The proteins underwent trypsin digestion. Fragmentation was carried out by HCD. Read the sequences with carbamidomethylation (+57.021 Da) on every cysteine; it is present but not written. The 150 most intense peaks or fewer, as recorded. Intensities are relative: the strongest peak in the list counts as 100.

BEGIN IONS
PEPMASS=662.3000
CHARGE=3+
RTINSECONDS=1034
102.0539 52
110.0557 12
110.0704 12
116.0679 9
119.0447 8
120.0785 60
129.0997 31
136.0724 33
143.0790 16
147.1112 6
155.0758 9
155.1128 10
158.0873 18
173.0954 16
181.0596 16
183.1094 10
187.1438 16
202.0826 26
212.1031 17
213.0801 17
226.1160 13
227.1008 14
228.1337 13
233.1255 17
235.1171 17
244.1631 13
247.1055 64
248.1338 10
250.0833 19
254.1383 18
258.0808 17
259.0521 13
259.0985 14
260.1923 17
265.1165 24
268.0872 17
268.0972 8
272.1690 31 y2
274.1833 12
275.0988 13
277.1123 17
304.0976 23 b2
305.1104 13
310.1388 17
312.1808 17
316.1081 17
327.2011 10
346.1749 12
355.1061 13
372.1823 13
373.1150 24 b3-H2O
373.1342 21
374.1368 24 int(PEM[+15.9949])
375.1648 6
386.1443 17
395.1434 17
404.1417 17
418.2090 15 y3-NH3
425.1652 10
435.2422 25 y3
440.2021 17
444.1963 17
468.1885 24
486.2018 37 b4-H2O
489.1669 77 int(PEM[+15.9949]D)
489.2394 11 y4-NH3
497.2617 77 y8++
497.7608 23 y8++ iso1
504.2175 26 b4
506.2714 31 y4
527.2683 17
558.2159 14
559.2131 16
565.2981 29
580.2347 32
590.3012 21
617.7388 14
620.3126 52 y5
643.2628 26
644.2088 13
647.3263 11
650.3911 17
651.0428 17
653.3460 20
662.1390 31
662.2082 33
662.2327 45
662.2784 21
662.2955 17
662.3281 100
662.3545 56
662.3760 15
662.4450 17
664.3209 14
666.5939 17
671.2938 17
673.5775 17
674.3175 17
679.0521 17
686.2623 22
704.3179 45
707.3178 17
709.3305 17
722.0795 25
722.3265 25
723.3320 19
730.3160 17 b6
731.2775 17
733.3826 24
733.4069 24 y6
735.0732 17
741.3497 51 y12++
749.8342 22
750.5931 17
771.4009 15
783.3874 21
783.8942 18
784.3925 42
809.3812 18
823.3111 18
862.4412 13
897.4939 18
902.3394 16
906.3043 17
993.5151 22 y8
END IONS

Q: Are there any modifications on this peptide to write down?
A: Yes (methylation on E1 and oxidation on M7).

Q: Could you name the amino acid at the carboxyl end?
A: R = arginine.

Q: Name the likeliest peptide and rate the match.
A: E[+14.0157]CSIPEM[+15.9949]DPYLNAYPR
Probability correct: 90%